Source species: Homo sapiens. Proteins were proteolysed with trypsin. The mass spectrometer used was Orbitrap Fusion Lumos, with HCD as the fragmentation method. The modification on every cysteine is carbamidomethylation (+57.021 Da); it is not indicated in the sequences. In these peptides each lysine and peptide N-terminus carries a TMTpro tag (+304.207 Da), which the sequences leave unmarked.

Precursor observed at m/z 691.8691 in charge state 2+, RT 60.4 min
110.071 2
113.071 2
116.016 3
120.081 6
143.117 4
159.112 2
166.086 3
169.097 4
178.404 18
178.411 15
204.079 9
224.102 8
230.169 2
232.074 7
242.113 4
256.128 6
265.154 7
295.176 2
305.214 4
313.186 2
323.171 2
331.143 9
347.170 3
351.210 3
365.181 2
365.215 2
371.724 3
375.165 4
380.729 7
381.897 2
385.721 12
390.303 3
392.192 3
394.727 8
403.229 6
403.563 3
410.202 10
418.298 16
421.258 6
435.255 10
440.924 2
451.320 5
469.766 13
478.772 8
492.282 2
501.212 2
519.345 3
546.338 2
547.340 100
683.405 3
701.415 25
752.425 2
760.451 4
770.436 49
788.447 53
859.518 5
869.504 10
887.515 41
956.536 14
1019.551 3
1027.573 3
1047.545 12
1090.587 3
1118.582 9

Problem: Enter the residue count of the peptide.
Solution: 10 residues long.

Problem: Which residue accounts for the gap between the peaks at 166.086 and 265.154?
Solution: The difference is 99.068, which corresponds to valine (V), residue mass 99.068.

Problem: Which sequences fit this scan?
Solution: LEPGSVCAVF
Estimated confidence: very high, 99%

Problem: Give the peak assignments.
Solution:
- b2, 547.340
- b5, 788.447
- b5-18, 770.436
- b6, 887.515
- b4, 701.415
- b1, 418.298
- b7, 1047.545
- b6-18, 869.504
- int. VCA, 331.143
- b8, 1118.582
- int. CA-28, 204.079
- int. PGS-18, 224.102
- int. CA, 232.074
- y2, 265.154
- immonium F, 120.081
- a6, 859.518
- int. PGS, 242.113
- a5, 760.451
- cleaved tag, 305.214
- y1, 166.086
- a8, 1090.587
- a2, 519.345
- a1, 390.303
- b4-18, 683.405
- a7, 1019.551
- int. PGSVC, 501.212

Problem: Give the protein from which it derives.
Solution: Alcohol dehydrogenase class-3 (ADH5, P11766), residues 189 to 198.